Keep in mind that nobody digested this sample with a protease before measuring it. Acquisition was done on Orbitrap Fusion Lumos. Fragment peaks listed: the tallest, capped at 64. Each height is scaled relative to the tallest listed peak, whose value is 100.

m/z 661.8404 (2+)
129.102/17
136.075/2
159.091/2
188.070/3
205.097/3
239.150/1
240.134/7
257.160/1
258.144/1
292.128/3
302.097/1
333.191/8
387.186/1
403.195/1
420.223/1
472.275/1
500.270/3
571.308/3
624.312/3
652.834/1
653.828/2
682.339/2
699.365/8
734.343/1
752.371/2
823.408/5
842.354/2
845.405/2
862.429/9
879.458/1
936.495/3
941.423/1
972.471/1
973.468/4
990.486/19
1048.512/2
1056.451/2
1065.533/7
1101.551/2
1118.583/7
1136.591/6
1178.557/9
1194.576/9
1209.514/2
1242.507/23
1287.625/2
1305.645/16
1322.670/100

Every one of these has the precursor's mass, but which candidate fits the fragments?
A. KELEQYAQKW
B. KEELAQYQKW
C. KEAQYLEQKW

Option B.

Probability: 99%
Fragment matches: 1322.670 -> p, 990.486 -> b8, 862.429 -> b7, 1194.576 -> y9, 699.365 -> b6, 333.191 -> y2, 1065.533 -> y8, 240.134 -> b2-H2O, 1118.583 -> b9, 823.408 -> y6, 973.468 -> b8-NH3, 936.495 -> y7, 571.308 -> b5, 205.097 -> y1, 500.270 -> b4, 624.312 -> y4, 1101.551 -> b9-NH3, 845.405 -> b7-NH3, 752.371 -> y5, 136.075 -> imm(Y), 682.339 -> b6-NH3, 1048.512 -> y8-NH3, 159.091 -> imm(W), 420.223 -> internal-YQK, 387.186 -> b3, 652.834 -> p-H2O++, 972.471 -> b8-H2O, 258.144 -> b2, 472.275 -> a4